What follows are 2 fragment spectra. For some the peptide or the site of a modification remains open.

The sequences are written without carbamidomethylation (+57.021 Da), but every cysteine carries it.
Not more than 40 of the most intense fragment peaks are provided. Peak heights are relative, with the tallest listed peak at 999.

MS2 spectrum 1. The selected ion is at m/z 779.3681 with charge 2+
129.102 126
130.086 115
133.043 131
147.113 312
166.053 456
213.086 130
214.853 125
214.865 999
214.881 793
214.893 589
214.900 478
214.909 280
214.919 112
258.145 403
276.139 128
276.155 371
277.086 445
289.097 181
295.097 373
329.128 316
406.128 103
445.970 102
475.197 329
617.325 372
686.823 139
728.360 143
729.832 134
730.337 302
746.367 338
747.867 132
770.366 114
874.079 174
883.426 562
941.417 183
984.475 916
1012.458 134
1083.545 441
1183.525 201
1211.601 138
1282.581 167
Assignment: RM(ox)EELHNQEVQ(deam)K (confidence 0.75)
Peak labels:
129.102	y1-H2O
130.086	y1-NH3
147.113	y1
258.145	y2-H2O
276.155	y2
728.360	y6-H2O
746.367	y6
770.366	p-H2O++
883.426	y7
1183.525	b9
1282.581	b10

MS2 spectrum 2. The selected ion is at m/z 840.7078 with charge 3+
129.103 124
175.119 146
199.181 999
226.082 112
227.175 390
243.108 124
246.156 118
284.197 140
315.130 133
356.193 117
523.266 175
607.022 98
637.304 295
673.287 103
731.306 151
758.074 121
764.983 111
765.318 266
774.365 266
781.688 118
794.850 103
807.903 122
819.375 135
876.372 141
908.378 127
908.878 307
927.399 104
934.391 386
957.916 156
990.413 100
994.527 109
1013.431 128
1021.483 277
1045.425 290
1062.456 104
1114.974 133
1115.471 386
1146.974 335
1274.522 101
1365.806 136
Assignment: LLGEQYYKDAM(ox)EQCHNYNAR isolated at M+1 (confidence 0.99)
Elemental formula: C107H159N31O36S2; Calculated monoisotopic mass: 2518.1005 Da; Explained intensity: 67%; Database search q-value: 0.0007; Residues the ladder does not order: E4-Y6, Y7-E12, Y17-N18
Peak labels:
175.119	y1
199.181	a2
227.175	b2
246.156	y2
284.197	b3
315.130	internal GEQ
523.266	y4
637.304	y5
764.983	y18+++
765.318	y18+++ 13C
774.365	y6
908.378	y14++
908.878	y14++ 13C
934.391	y7
990.413	b16-NH3++
1045.425	y8-NH3
1062.456	y8
1114.974	y18-CH4SO++
1115.471	y18-CH4SO++ 13C
1146.974	y18++

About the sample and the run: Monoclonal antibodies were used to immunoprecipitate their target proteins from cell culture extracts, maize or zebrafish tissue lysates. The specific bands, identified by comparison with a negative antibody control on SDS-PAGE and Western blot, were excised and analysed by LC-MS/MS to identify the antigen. Digestion was done with trypsin. Method used for fragmentation: HCD.